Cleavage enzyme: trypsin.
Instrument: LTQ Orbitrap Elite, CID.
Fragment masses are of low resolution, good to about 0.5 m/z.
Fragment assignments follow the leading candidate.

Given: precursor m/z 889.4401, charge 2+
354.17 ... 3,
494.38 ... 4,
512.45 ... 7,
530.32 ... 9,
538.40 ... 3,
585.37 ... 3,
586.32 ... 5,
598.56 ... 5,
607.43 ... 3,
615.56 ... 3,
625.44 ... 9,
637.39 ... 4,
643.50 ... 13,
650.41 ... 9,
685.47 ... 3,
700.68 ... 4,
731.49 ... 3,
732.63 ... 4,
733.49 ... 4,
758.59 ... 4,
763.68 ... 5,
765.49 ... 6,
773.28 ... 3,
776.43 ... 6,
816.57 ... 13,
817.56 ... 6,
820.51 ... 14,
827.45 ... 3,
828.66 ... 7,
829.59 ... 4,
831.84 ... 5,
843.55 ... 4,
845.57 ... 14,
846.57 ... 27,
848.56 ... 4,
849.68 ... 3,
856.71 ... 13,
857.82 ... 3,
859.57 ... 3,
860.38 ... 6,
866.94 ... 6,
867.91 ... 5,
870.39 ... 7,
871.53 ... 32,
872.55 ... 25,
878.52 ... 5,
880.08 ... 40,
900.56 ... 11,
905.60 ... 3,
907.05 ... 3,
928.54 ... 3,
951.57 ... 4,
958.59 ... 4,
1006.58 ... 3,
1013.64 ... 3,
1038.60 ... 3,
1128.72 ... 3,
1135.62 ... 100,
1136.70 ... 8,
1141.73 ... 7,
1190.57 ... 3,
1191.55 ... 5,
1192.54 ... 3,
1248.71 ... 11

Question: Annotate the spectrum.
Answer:
650.41,y6
820.51,y8 +GL
951.57,y9 +M
1038.60,y10 +S
1135.62,y11 +P
1248.71,y12 +L
776.43,y15++ +SSE
530.32,b5
643.50,b6 +L
958.59,b9 +PSM
1128.72,b11 +GL
512.45,b5-H2O
625.44,b6-H2O
615.56,a6
880.08,precursor-H2O++
1136.70,y11 isotope

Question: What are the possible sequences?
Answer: LLSSELPSMGLADDSSR
Confidence in the match: confident

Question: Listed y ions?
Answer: y6, y8, y9, y10, y11, y12 and y15.

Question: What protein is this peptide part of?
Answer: diguanylate cyclase (BAE30_15020, A0A1E7YSG9), residues 6 to 22.